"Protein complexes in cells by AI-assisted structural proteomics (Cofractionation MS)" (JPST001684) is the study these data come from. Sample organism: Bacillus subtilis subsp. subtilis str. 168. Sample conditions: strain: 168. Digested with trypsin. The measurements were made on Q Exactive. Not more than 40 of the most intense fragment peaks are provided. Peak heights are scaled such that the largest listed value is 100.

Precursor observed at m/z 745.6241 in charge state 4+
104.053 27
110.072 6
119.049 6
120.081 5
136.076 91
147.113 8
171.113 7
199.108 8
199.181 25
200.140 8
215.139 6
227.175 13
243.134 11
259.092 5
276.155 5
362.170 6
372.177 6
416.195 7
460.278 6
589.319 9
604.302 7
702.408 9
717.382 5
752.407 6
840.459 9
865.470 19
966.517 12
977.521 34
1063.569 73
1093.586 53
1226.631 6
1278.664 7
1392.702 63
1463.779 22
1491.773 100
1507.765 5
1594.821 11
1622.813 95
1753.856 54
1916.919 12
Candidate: RQAEELIHPGFNVMMYPTYIELAEK, probability 99%
Modifications: none; Calculated monoisotopic mass: 2978.4670 Da; Mass error: +0.1 ppm; Share of listed intensity explained: 91%; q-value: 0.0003; Protein match: Probable 4-aminobutyrate aminotransferase (gabT, P94427); Protein positions: 74-98; Taxon: Bacillus subtilis; Precursor neutral mass: 2978.467 Da; Order taken from the database: R1-I7, P9-F11, L22-A23
Assignments:
104.053: M immonium
110.072: H immonium
120.081: F immonium
136.076: Y immonium
147.113: y1
171.113: internal-PT-CO
199.108: internal-PT
199.181: internal-LI-CO
215.139: internal-EL-CO
227.175: internal-LI
243.134: internal-EL
259.092: internal-EE
276.155: y2
362.170: internal-YPT
372.177: internal-EEL
416.195: internal-PGFN
460.278: y4
589.319: y5
604.302: internal-PTYIE
702.408: y6
717.382: internal-PTYIEL
840.459: b7
865.470: y7
966.517: y8
977.521: b8
1063.569: y9
1226.631: y10
1278.664: b11
1392.702: b12
1463.779: a13
1491.773: b13
1594.821: a14
1622.813: b14
1753.856: b15
1916.919: b16